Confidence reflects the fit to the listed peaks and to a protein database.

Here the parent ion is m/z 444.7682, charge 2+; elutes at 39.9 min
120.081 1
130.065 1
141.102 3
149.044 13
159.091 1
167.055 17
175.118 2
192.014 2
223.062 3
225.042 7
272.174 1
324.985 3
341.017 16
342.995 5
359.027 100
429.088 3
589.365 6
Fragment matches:
ion	m/z
y5	589.365
y1	175.118
a2	272.174
immonium W	159.091
Sequence: LWTTLVR
Certainty: good
Mods: none
Calculated monoisotopic mass: 887.5229 Da
Cleavages seen: 2 of 6
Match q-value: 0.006

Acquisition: Digestion: trypsin. Instrument = Q Exactive HF.